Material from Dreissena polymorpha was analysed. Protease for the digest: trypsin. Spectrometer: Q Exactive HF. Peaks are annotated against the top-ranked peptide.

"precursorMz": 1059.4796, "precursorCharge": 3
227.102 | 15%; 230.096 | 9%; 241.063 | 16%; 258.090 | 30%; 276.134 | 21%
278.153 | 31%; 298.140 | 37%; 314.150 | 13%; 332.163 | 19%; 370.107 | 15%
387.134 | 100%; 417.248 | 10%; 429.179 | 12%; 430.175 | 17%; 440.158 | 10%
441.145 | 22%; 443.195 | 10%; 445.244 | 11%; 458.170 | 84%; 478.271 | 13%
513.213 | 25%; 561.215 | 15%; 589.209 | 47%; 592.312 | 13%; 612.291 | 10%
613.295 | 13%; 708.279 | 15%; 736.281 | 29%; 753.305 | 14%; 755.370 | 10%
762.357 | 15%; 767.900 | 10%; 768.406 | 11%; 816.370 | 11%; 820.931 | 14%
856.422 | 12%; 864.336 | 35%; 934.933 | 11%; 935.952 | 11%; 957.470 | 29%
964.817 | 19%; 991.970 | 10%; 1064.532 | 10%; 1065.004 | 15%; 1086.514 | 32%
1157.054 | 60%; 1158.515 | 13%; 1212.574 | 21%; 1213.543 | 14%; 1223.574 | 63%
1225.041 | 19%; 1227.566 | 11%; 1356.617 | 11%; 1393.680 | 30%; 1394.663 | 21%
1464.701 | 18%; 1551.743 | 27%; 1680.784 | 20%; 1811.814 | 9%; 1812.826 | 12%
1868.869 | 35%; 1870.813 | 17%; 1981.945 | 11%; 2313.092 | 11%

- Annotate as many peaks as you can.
  y2 +MK at 278.15, y4 +SI at 478.27, y5 +N at 592.31, y6 +Y at 755.37, y7 +T at 856.42, y8 +T at 957.47, y9 +E at 1086.51, y10 +H at 1223.57, y10^2+ at 612.29, y12 +GI at 1393.68, y13 +A at 1464.70, y14 +S at 1551.74, y15 +E at 1680.78, y16 +M at 1811.81, y17 +G at 1868.87, y17^2+ at 934.93, y18 +L at 1981.95, y19^2+ +F at 1065.00, y21 +PS at 2313.09, y21^2+ at 1157.05, b2 +C[+57.0215]P at 258.09, b3 +E at 387.13, b4 +A at 458.17, b5 +M at 589.21, b6 +F at 736.28, b7 +Q at 864.34, y22-NH3^2+ at 1212.57, b4-H2O at 440.16, a2 at 230.10, a4 at 430.18, a5 at 561.22, a6 at 708.28, internal PE at 227.10, internal FQ at 276.13, internal PEA at 298.14, internal PSF-H2O at 314.15, internal PSF at 332.16, internal PEAM at 429.18, internal PSFL at 445.24, y16 13C at 1812.83

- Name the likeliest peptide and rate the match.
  {"C[+57.0215]PEAMFQPSFLGMESAGIHETTYNSIMK": 0.99}

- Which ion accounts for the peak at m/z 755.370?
  m/z 755.370 is labelled y6, which refers to the last 6 residues (YNSIMK), charge 1+.

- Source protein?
  Uncharacterized protein (DPMN_090898, A0A9D4L125), residues 270 to 297; the same sequence is also encoded elsewhere (other genes: 4).

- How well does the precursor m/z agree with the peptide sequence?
  The m/z calculates to 1059.4780, so the error is +1.5 ppm.